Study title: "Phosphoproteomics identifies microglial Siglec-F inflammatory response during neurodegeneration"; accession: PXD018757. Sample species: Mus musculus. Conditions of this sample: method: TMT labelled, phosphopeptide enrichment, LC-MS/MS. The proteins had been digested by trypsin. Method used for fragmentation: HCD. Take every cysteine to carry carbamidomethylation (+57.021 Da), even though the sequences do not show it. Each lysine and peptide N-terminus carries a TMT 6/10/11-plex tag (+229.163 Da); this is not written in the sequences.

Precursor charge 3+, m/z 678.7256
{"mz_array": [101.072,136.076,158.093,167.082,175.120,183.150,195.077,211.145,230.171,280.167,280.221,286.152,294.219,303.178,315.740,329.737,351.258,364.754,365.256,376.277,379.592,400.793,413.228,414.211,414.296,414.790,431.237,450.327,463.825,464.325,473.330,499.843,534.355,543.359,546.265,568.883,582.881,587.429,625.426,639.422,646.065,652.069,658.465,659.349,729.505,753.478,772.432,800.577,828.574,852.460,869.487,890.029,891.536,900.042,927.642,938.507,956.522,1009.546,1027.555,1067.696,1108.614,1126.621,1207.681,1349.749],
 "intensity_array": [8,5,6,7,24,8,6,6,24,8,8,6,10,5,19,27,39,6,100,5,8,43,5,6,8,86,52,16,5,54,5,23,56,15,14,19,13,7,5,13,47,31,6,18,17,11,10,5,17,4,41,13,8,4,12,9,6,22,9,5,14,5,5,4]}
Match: KAAVVAS(ph)PLLDQQR
Certainty: 0.99
Modifications: phosphorylation on S7 | Formula: C81[13C]8H155N22[15N]2O27P | Calculated monoisotopic mass: 2033.1440 Da | Precursor mass error: +5.4 ppm | Share of listed intensity explained: 73% | From protein: Zinc finger CCCH domain-containing protein 13 (Zc3h13, E9Q784) | Protein's organism: Mus musculus | Observed mass: 2033.155 Da | Order taken from the database: none
What each peak is:
ion	m/z
y1+	175.120
y2+	303.178
y3+	431.237
y4+	546.265
y5+	659.349
y6+	772.432
y7+	869.487
b1+	587.429
b1++	294.219
b2+	658.465
b2++	329.737
b3+	729.505
b3++	365.256
b4+	828.574
b4++	414.790
b5+	927.642
b5++	464.325
b6++	499.843
y1-NH3+	158.093
y2-NH3+	286.152
y3-H2O+	413.228
y3-NH3+	414.211
y7-NH3+	852.460
y8-H3PO4+	938.507
y9-H3PO4+	1009.546
y10-H3PO4+	1108.614
y11-H3PO4+	1207.681
y13-H3PO4+	1349.749
b7-H3PO4+	1067.696
b7-H3PO4++	534.355
b8-H3PO4++	582.881
b9-H3PO4++	639.422
b11-H3PO4++	753.478
a4+	800.577
prec-H3PO4+++	646.065
internal PL-CO	183.150
internal PL	211.145
immonium Q	101.072
tag ion	230.171